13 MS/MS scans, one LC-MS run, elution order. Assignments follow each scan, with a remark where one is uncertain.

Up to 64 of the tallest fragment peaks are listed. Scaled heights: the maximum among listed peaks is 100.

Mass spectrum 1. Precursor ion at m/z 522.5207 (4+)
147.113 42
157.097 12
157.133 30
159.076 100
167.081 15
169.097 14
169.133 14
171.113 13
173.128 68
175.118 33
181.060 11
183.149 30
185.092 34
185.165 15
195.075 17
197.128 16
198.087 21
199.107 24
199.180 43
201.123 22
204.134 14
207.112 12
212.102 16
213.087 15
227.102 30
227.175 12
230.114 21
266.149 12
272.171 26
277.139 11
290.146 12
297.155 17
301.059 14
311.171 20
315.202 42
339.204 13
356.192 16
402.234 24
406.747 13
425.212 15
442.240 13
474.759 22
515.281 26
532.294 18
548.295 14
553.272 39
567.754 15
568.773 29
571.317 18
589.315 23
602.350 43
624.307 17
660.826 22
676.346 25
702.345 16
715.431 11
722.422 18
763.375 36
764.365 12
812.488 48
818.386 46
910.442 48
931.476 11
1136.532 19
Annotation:
159.08	b2
910.44	y8
315.20	internal SVK
147.11	y1
763.38	y7
568.77	y10^2+
676.35	y6
589.32	y5
230.11	b3
311.17	internal PVN
1136.53	y10
532.29	y4
212.10	b3-H2O
Candidate peptides:
#1 SAAPSVKPVNPEFSSGPC[Carbamidomethyl]KK | 0.90
Molecular formula: C91H147N25O29S | Intensity explained: 29% | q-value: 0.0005

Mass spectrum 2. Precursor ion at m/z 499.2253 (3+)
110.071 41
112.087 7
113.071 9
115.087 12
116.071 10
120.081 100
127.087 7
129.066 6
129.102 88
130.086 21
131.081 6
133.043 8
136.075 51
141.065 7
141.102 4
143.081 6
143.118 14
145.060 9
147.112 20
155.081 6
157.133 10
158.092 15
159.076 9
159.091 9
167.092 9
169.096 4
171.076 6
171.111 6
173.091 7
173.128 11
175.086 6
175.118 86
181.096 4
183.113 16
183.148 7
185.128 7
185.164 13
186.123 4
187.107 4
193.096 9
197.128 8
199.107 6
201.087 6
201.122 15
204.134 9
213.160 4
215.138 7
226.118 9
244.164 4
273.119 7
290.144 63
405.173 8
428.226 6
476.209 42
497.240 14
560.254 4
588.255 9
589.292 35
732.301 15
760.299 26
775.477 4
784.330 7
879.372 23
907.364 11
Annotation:
120.08	b2-NH3^2+
175.12	y1
290.14	y2
476.21	y4
589.29	y5
760.30	b6
879.37	a7
158.09	y1-NH3
907.36	b7
157.13	internal IA-CO
588.26	b5
405.17	y3
133.04	imm. C(cam)
185.13	internal IA
112.09	imm. R-NH3
273.12	y2-NH3
428.23	b4
Candidate peptides:
#1 VRDGC[Carbamidomethyl]D[Carbamidomethyl]FIADDR | 0.60
#2 [Carbamidomethyl]-VRDGC[Carbamidomethyl]DFIADDR | 0.05
Same sequence; the site is what is uncertain.

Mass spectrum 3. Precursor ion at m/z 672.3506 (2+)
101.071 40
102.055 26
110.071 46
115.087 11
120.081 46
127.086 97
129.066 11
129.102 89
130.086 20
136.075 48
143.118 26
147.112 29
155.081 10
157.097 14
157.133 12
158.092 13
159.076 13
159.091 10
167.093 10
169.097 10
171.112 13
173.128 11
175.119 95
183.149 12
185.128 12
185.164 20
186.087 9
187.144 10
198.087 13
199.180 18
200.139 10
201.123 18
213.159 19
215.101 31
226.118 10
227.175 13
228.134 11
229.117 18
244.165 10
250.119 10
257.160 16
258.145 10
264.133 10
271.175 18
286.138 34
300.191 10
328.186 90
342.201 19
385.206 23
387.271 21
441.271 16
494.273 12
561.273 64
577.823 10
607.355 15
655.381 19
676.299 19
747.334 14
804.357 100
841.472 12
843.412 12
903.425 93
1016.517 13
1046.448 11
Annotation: -
Candidate peptides: not identified

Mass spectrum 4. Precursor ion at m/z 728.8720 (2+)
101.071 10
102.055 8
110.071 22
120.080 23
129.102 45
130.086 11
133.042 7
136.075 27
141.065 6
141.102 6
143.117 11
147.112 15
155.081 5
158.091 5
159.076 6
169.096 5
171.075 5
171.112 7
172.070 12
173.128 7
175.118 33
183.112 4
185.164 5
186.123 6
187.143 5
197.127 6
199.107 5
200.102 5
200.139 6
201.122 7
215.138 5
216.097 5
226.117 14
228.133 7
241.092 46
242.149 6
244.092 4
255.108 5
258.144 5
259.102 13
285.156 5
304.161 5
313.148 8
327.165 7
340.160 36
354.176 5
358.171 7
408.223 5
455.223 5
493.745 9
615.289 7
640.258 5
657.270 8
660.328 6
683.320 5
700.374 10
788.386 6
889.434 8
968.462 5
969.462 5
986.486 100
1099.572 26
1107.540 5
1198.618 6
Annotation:
986.49	y8
241.09	b3-H2O
340.16	b4-H2O
175.12	y1
1099.57	y9
259.10	b3
172.07	b2
101.07	imm. Q
493.75	y8^2+
102.06	imm. E
889.43	y7
327.17	internal PTQ
171.11	internal PT-CO
358.17	b4
788.39	y6
660.33	y5
969.46	y8-NH3
158.09	y1-NH3
199.11	internal PT
200.10	internal QA
216.10	internal AD[Carbamidomethyl]-CO
304.16	y2
244.09	internal AD[Carbamidomethyl]
Candidate peptides:
#1 NGSVLPTQAD[Carbamidomethyl]IER | 0.65
#2 NGSVLPTQADIE[Carbamidomethyl]R | 0.05
Same sequence; the site is what is uncertain.

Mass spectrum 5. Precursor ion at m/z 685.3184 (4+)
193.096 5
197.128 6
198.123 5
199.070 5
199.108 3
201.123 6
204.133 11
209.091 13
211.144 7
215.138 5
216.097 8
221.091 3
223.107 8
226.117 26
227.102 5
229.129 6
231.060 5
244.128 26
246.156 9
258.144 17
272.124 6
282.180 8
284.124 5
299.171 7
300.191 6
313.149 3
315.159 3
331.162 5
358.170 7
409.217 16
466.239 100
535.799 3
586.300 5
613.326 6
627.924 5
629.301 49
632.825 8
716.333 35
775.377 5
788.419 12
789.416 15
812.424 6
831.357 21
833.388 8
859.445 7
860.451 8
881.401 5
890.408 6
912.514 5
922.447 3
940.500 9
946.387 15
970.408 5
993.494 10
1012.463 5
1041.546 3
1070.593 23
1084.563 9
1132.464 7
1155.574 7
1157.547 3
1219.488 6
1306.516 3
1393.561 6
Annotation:
466.24	y4
629.30	y5
716.33	y6
226.12	b2-H2O
244.13	b2
831.36	y7
409.22	y3
946.39	y8
246.16	y2
282.18	internal SVI-H2O
299.17	b6-NH3^2+
1132.46	y10
229.13	y2-NH3
1393.56	y13
300.19	internal SVI
1219.49	y11
197.13	internal LT-H2O
215.14	internal LT
193.10	internal YG-CO
231.06	internal DD
331.16	b3
227.10	b2-NH3
313.15	b3-H2O
221.09	internal YG
1306.52	y12
315.16	y5^2+
Candidate peptides:
#1 DKSVIAWHLTH[Carbamidomethyl]SSSGEDDSYGYAR | 0.35
#2 DKSVIAWH[Carbamidomethyl]LTHSSSGEDDSYGYAR | 0.35
Same sequence; the site is what is uncertain.

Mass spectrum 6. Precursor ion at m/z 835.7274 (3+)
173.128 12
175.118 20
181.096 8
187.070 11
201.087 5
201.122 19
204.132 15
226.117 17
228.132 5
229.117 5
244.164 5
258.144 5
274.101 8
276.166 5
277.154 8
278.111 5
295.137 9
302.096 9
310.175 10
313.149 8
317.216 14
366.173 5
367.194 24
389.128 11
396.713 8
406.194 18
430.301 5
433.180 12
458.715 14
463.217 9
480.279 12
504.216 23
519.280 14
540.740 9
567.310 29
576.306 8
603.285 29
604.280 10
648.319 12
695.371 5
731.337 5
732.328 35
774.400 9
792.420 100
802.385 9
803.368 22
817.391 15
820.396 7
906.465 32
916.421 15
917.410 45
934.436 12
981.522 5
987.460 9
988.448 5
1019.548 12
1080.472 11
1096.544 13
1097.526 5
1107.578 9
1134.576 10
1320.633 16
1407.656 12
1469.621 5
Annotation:
792.42	y7
917.41	b9-NH3
732.33	b7-NH3
906.47	y8
603.29	b6-NH3
567.31	y5
367.19	y3
504.22	b5-NH3
803.37	b8-NH3
201.12	internal SL
226.12	b2
1320.63	y12
916.42	b9-H2O
458.72	b9-H2O^2+
1407.66	y13
480.28	y4
1019.55	y9
433.18	b4-NH3
934.44	b9
173.13	internal SL-CO
1080.47	b10-NH3
389.13	internal SGED
187.07	internal GE
1134.58	y10
310.18	y2
540.74	b10-NH3^2+
802.39	b8-H2O
302.10	internal GED
774.40	y7-H2O
295.14	b3-H2O
274.10	internal SGE
396.71	y7^2+
313.15	b3
820.40	b8
366.17	b7-H2O^2+
201.09	internal EA
731.34	b7-H2O
229.12	internal VE
695.37	y6
278.11	internal NY
258.14	internal SLG
228.13	internal LN
Candidate peptides:
#1 QPSHAVEANYSGEDLNPQSLGYK isolated at M+1 | 0.99
Molecular formula: C108H162N30O39 | Intensity explained: 75% | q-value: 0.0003

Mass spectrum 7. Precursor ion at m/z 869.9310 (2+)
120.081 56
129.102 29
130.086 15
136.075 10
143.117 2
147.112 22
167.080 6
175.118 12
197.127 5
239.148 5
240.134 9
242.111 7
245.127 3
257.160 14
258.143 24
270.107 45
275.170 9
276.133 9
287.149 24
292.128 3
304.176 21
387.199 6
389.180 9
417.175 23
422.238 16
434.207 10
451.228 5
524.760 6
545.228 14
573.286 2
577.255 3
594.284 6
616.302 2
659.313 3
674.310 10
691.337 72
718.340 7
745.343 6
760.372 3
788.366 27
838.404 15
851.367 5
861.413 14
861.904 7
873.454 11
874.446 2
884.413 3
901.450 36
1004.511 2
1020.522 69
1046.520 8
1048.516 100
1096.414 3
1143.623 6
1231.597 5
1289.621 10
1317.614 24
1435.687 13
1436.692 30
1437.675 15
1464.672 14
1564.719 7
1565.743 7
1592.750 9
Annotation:
1048.52	b10
691.34	y5
1020.52	a10
120.08	imm. F
270.11	internal PD[Carbamidomethyl]
901.45	b9
1436.69	a13
129.10	y1-H2O
788.37	b8
258.14	y2-NH3
287.15	b2-NH3
1317.61	b12
417.18	internal FPD[Carbamidomethyl]
147.11	y1
304.18	b2
422.24	y3
130.09	y1-NH3
838.40	y6
861.41	precursor-NH3^2+
257.16	y2-H2O
1464.67	b13
1435.69	y13
873.45	a9
1289.62	a12
674.31	y5-NH3
275.17	y2
276.13	internal FQ
1592.75	b14
242.11	internal PSG
718.34	y13^2+
594.28	y4
524.76	b10^2+
451.23	b9^2+
245.13	internal FP
577.26	y4-NH3
760.37	a8
884.41	b9-NH3
573.29	b11^2+
Candidate peptides:
#1 FRPSGGGELFPD[Carbamidomethyl]FQK | 0.90
Molecular formula: C80H115N21O23 | Intensity explained: 82% | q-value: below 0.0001

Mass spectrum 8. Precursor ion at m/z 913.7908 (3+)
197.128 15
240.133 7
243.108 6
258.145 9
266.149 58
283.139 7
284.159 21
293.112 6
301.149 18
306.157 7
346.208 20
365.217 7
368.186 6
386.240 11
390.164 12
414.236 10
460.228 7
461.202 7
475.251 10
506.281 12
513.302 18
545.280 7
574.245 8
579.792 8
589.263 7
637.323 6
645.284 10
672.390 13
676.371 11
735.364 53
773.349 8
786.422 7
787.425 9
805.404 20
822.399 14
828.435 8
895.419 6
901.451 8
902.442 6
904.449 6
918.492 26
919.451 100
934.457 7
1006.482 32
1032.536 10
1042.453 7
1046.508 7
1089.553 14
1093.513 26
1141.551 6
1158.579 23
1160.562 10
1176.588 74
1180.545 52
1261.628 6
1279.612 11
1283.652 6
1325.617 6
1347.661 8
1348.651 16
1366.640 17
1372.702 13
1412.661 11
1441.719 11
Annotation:
919.45	y8
1176.59	b11
266.15	internal SPV-H2O
735.36	y6
1180.55	y11
1006.48	y9
1093.51	y10
918.49	b8
1158.58	b11-H2O
284.16	internal SPV
805.40	b7
346.21	y3
513.30	b5
301.15	b3
1366.64	y13
197.13	internal PV
1089.55	b10
822.40	y7
1372.70	b13
390.16	internal PYE
676.37	b6
1441.72	b14-H2O
386.24	a4
1279.61	y12
414.24	b4
1032.54	b9
645.28	internal PSPYEA
475.25	y4
258.15	y2-NH3
574.25	internal PSPYE
579.79	b11-H2O^2+
460.23	y8^2+
589.26	internal PYEAQ
545.28	b10^2+
461.20	internal PYEA
283.14	b3-H2O
293.11	internal YE
368.19	y6^2+
637.32	b12^2+
Candidate peptides:
#1 KGDIVYEINGSPVSVSSSPSPYEAQK isolated at M+1 | 0.99
Molecular formula: C120H188N30O43 | Intensity explained: 80% | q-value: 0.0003

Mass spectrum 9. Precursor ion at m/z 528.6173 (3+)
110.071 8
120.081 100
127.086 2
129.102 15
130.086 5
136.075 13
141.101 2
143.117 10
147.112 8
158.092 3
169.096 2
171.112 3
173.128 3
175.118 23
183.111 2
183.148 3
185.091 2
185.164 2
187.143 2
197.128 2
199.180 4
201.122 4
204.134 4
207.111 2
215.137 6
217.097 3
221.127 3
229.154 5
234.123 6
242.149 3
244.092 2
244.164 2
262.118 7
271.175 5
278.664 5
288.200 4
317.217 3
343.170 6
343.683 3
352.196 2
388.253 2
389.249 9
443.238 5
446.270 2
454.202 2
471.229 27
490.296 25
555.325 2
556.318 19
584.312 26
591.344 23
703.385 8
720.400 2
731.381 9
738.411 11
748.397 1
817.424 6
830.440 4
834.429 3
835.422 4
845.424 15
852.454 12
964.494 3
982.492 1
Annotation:
120.08	imm. F
471.23	b4
584.31	b5
490.30	y4
591.34	y5
175.12	y1
556.32	a5
845.42	b7
852.45	y7
738.41	y6
731.38	b6
389.25	y3
703.39	a6
262.12	internal FN
817.42	a7
215.14	internal TL
234.12	internal FN-CO
343.17	b3
271.18	y2-NH3
835.42	y7-NH3
288.20	y2
158.09	y1-NH3
242.15	internal QI
187.14	internal TL-CO
720.40	y6-H2O
197.13	internal TL-H2O
244.09	internal DQ
454.20	b4-NH3
982.49	y8-NH3
Candidate peptides:
#1 ARDQIFNFTTTLR isolated at M+1 | 0.99
Molecular formula: C70H111N21O21 | Intensity explained: 73% | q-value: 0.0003

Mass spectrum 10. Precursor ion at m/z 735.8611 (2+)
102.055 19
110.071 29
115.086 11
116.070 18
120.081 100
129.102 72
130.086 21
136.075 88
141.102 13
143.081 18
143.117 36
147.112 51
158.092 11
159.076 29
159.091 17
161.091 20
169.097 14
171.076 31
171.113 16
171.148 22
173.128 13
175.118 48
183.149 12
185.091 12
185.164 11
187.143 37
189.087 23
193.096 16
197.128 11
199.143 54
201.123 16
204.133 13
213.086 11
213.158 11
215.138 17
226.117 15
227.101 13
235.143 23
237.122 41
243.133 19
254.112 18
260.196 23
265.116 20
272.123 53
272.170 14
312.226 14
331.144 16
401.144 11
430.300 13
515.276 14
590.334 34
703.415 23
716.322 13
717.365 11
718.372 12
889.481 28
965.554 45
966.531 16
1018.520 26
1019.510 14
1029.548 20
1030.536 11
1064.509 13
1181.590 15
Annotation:
136.08	imm. Y
129.10	y1-H2O
272.12	b3-H2O
147.11	y1
590.33	y5
171.08	b2-H2O
889.48	y7
1018.52	y8
260.20	y2
189.09	b2
703.42	y6
130.09	y1-NH3
161.09	a2
102.06	imm. E
331.14	internal C[Carbamidomethyl]AV
1181.59	y9
430.30	y4
Candidate peptides:
#1 STTYEE[Carbamidomethyl]IC[Carbamidomethyl]AVIK | 0.70

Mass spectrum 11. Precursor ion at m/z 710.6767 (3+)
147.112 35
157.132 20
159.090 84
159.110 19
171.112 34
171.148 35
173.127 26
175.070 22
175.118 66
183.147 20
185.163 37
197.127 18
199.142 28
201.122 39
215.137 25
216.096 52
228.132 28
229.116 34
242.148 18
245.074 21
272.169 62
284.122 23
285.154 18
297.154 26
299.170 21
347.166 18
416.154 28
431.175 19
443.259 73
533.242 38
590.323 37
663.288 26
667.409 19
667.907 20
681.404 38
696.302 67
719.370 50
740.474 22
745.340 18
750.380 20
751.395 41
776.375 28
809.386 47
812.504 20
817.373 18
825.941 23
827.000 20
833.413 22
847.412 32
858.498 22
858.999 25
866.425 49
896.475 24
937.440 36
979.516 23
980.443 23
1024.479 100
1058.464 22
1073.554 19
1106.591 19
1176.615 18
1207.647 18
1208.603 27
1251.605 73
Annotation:
201.12	y2-NH3
147.11	y1
847.41	y8
776.38	y7
663.29	y6
980.44	b9
817.37	b8
Candidate peptides:
#1 KPGD[Carbamidomethyl]FGTGYFGVALDDQSAK | 0.20
#2 [Carbamidomethyl]-KPGDFGTGYFGVALDDQSAK | 0.05
Same sequence; the site is what is uncertain.

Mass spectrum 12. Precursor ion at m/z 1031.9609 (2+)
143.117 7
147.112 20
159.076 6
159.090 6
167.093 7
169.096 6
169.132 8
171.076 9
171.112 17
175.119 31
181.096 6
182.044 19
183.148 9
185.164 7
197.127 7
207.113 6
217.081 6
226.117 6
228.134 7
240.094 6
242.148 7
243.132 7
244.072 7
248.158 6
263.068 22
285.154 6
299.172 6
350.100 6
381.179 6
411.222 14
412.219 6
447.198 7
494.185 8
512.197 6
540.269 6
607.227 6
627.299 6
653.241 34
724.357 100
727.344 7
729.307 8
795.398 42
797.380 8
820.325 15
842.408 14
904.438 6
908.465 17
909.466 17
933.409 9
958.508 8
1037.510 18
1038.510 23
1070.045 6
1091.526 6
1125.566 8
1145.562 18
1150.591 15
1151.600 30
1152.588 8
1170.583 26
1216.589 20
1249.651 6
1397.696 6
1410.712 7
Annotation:
724.36	y6
795.40	y7
1151.60	y10 13C
1038.51	y9 13C
263.07	b2
147.11	y1
1037.51	y9
909.47	y8 13C
908.47	y8
1150.59	y10
411.22	y3
540.27	y4
1249.65	y11
627.30	y5
350.10	b3
248.16	y2
Candidate peptides:
#1 DM[Oxidation]SDTSC[Carbamidomethyl]VLELAPSEYTK isolated at M+1 | 0.90
Molecular formula: C85H136N20O35S2 | Intensity explained: 43% | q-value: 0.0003

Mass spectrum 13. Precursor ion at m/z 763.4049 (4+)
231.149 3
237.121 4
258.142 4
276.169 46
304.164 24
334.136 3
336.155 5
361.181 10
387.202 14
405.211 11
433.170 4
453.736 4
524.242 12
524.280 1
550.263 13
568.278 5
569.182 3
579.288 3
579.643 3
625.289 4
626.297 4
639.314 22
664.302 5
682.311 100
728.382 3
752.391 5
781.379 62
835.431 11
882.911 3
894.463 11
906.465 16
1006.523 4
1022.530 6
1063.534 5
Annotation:
682.31	y6
781.38	y7
276.17	a2
304.16	b2
639.31	b5
906.47	b8-H2O
387.20	b3-H2O
550.26	b4-H2O
524.24	y4
405.21	b3
894.46	y8
835.43	b7-H2O
361.18	y3
1022.53	y9
336.16	internal TYA
568.28	b4
664.30	y6-H2O
752.39	b6
1006.52	b19-NH3^2+
258.14	internal VGT
625.29	y5
728.38	b13-NH3^2+
Candidate peptides:
#1 [Carbamidomethyl]-FVTYALTAVALQHLGLGTDQLVGTYGER | 0.40

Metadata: The sample was taken from Phaeodactylum tricornutum. The study follows the in vivo localisation of fluorescently tagged iron starvation induced proteins in the diatom Phaeodactylum tricornutum under different iron sources and iron status. A global proteomic analysis compared iron-deficient cells with iron-deficient cells exposed to the siderophore-analogue gallium-desferrichrome (Ga(III)-DFCH) to identify cellular responses to siderophores. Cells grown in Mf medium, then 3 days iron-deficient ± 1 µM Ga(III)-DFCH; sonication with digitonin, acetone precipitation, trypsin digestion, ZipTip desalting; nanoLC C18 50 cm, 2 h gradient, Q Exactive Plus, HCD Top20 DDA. Sample conditions: material: cells. The digest was prepared with trypsin. Measurements were performed with Q Exactive Plus as the instrument.